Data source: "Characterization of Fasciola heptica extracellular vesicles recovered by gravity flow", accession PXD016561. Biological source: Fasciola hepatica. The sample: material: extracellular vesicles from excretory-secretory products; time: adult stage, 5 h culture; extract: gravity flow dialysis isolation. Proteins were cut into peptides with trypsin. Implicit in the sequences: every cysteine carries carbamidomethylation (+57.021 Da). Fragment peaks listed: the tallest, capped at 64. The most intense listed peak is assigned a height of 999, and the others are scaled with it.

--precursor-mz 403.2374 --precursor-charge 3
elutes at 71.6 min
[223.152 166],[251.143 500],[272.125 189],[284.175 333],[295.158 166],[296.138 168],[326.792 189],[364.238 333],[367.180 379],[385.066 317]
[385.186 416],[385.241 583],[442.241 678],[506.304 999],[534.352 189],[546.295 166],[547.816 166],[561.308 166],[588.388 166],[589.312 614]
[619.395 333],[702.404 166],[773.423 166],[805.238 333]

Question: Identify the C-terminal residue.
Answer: Lysine (K)

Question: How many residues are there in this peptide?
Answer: Residues: 11.

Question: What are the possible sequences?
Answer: IHLAALFSAHK
Probability correct: 0.99

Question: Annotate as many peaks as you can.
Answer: a2 at 223.152; y2 at 284.175; y5++ at 295.158; SAH internal at 296.138; b3 at 364.238; y4 at 442.241; b5 at 506.304; y10++ at 547.816; y5 at 589.312; b6 at 619.395; y6 at 702.404; y7 at 773.423

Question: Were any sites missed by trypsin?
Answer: None were missed.

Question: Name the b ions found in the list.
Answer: b3, b5 and b6.

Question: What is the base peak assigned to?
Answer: Ion b5 is the peak at m/z 506.304: the first 5 residues (IHLAA), charge 1+.

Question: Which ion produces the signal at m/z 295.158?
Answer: The peak at m/z 295.158 is y5++: the last 5 residues (FSAHK), charge 2+.